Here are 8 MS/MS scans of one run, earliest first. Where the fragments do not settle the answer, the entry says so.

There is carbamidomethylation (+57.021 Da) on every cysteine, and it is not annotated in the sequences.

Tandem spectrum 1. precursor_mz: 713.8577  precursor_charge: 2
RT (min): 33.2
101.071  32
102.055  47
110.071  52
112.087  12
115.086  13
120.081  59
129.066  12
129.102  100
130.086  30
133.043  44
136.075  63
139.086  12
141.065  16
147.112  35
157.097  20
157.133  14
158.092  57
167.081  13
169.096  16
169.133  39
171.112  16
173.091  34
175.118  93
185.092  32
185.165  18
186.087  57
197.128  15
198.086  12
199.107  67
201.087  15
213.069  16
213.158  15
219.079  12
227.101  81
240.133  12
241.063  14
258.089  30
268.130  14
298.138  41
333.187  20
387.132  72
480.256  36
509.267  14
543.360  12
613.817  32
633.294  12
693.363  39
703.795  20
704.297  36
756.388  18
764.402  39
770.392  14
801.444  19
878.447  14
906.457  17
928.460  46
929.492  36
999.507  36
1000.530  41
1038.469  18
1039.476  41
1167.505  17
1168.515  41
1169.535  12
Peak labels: nothing assigned
Interpretation: not identified
Seems to contain ions of: CPECNANVFASR, charge 2, m/z 712.80; its peaks: y1 175.118, b2 258.089, y3 333.187, b3 387.132, y4 480.256, y6 693.363, y7 764.402, y8 878.447

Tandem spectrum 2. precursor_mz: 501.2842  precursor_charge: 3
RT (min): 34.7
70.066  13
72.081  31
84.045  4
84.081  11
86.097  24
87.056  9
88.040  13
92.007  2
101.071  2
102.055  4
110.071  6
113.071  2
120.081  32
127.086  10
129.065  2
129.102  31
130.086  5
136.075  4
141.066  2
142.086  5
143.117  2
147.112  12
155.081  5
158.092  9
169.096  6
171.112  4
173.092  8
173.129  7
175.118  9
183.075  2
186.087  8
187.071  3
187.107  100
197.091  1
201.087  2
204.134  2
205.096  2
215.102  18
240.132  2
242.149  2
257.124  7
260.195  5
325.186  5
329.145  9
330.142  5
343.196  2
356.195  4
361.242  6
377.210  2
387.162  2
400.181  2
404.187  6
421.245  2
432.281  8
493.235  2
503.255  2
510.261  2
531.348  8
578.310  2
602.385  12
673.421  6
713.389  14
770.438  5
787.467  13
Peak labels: nothing assigned
Interpretation: no peptide assigned
Seems to contain ions of: DVNAAVATIK, charge 2, m/z 501.28; its peaks: y1 147.112, b2 215.102, y2 260.195, b3 329.145, y3 361.242, b4 400.181, y4 432.281, y5 531.348, y6 602.385, y7 673.421, y8 787.467

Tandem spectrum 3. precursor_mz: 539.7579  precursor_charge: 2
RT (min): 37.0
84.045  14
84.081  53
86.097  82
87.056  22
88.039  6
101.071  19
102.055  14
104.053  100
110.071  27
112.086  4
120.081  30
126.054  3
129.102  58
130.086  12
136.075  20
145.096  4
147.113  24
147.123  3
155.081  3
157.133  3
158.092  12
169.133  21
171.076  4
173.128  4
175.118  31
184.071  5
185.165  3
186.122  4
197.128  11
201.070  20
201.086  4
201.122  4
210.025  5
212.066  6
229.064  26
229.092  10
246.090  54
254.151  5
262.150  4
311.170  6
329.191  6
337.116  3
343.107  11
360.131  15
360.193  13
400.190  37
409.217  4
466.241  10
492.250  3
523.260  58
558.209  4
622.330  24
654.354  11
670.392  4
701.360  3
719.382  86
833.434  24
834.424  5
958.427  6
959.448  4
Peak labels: nothing assigned
Interpretation: unassigned

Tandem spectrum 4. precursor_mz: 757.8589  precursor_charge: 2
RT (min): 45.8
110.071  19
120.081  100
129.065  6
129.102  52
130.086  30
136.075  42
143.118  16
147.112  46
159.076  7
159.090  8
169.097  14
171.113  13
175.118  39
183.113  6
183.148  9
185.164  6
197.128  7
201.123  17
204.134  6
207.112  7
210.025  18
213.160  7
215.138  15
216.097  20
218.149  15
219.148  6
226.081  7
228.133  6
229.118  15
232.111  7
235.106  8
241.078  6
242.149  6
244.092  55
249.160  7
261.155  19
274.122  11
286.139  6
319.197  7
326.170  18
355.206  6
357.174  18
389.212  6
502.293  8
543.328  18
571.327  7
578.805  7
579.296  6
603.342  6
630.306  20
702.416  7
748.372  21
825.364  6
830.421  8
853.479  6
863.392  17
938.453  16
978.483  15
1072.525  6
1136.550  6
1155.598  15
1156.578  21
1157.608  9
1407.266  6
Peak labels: nothing assigned
Interpretation: unassigned

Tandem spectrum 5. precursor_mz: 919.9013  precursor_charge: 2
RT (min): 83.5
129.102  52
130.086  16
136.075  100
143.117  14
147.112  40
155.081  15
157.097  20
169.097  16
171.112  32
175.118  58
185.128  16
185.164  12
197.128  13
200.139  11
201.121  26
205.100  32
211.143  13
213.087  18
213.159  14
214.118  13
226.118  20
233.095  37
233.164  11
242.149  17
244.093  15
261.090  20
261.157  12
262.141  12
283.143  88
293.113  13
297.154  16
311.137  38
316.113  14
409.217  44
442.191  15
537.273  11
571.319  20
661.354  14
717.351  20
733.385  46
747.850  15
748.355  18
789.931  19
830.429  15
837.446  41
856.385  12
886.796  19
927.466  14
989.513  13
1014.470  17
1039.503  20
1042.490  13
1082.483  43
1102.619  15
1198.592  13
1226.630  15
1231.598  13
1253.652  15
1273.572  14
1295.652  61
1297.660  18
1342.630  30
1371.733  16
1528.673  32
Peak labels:
| m/z | ion |
|---|---|
| 175.118 | y1 +R |
| 409.217 | y3 +SF |
| 837.446 | y7 |
| 1039.503 | y9 +SD |
| 1528.673 | y14 |
| 311.137 | b2 +FY |
| 733.385 | y6-NH3 |
| 283.143 | a2 |
| 136.075 | imm. Y |
Interpretation: FYADSDTSDSLLDSFR (fair)

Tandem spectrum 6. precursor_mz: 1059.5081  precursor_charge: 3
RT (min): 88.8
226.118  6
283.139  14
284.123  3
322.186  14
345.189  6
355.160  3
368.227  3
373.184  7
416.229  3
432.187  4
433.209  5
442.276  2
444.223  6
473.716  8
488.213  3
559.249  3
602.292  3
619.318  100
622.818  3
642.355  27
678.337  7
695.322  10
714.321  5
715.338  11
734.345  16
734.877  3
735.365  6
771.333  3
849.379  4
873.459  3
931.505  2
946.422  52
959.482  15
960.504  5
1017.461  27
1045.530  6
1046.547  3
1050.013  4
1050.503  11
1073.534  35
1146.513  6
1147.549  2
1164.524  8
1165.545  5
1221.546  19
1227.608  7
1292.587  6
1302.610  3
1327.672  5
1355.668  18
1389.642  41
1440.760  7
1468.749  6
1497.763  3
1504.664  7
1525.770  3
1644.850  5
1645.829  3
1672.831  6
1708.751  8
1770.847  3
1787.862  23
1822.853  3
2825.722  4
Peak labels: nothing assigned
Interpretation: no confident match

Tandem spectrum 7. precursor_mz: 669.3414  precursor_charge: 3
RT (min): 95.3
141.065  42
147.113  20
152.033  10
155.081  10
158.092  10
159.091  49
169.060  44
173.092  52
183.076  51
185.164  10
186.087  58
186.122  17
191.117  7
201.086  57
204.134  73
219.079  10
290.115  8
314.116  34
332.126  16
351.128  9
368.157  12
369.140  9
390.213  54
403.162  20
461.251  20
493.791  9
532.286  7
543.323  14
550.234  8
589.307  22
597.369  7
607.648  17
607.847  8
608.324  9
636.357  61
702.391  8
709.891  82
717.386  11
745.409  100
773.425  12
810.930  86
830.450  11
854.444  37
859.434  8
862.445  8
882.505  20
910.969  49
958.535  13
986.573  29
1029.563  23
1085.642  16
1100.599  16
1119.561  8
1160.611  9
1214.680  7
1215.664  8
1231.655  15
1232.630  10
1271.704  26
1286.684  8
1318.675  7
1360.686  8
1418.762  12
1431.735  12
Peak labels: nothing assigned
Interpretation: unknown

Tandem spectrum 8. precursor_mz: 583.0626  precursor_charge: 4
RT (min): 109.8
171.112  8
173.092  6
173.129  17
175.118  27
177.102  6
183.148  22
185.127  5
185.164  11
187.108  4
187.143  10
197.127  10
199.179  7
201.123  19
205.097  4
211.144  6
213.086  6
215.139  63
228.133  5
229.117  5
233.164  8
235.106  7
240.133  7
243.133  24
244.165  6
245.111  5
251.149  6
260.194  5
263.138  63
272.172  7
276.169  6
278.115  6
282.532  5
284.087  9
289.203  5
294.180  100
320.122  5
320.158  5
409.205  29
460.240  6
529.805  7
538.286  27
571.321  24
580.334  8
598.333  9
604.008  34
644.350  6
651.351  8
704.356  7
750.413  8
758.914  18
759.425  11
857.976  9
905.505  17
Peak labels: nothing assigned
Interpretation: none found

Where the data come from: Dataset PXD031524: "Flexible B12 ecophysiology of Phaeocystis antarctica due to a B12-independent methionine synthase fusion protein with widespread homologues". The sample was taken from Phaeocystis antarctica. Tryptic digests of culture proteins; trap and C18 reverse-phase nano-LC (140 min gradient) on a Q Exactive Orbitrap, data-dependent top-10 MS2, label-free. Protease used: trypsin. Acquisition instrument: Q Exactive.